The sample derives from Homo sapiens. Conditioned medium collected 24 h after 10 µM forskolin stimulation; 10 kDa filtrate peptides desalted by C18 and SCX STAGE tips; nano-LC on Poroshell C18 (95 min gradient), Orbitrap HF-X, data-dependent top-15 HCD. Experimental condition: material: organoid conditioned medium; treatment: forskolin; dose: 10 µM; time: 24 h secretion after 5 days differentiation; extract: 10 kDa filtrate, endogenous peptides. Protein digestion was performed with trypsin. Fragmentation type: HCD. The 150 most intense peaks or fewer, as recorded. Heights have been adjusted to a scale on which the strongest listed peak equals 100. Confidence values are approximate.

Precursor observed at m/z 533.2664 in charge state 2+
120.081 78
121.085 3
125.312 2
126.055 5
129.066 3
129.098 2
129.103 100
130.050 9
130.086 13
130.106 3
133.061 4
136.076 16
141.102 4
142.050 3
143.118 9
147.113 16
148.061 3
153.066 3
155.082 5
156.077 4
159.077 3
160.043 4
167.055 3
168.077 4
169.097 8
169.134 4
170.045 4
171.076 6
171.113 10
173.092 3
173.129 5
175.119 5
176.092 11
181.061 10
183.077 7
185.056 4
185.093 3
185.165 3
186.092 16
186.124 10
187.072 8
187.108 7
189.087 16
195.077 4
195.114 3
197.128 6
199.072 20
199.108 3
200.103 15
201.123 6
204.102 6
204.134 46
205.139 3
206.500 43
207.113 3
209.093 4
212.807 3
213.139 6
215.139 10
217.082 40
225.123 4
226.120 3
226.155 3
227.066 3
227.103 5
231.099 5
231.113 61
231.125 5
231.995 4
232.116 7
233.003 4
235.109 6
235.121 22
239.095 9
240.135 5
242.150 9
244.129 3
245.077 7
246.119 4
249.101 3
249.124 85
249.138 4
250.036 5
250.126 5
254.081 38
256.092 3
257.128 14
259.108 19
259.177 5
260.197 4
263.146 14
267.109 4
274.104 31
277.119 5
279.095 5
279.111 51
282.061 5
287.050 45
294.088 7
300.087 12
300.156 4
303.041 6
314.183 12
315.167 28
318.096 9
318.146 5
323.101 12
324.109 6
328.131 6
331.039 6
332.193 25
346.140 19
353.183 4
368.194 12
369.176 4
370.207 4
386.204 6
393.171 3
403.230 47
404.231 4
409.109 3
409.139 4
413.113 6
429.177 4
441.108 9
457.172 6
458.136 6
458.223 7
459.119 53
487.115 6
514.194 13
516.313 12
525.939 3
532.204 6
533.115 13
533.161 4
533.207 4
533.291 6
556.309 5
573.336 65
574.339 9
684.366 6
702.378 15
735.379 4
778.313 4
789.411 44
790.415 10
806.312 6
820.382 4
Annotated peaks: [(129.103, "y1-H2O+"), (249.124, "a2+"), (120.081, "imm F"), (573.336, "y6+"), (403.230, "y4+"), (204.134, "y2+"), (789.411, "y8+"), (274.104, "int(SEG)"), (315.167, "y3-NH3+"), (332.193, "y3+"), (259.108, "b2-H2O+"), (346.140, "b3-H2O+"), (147.113, "y1+"), (702.378, "y7+"), (130.086, "y1-NH3+"), (314.183, "y3-H2O+"), (516.313, "y5+"), (186.124, "y2-H2O+"), (790.415, "y8+ iso1"), (574.339, "y6+ iso1"), (242.150, "int(GLA)"), (187.108, "y2-NH3+"), (386.204, "y4-NH3+"), (684.366, "y7-H2O+"), (556.309, "y6-NH3+"), (250.126, "a2+ iso1"), (277.119, "b2+"), (370.207, "int(GLAQ)"), (404.231, "y4+ iso1"), (300.156, "int(EGL)"), (130.106, "y1-H2O+ iso1"), (256.092, "int(SEG-H2O)"), (205.139, "y2+ iso1"), (121.085, "imm F iso1")]
Sequence: EFSEGLAQGK
Conf.: 0.99
Competing matches: none in contention
Formula: C46H72N12O17; Theoretical neutral mass: 1064.5138 Da; Share of listed intensity explained: 43%; Cleavages seen: 8 of 9; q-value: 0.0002; Taxon: Homo sapiens; Precursor neutral mass: 1064.518 Da; Peptide ends: one end was not made by the enzyme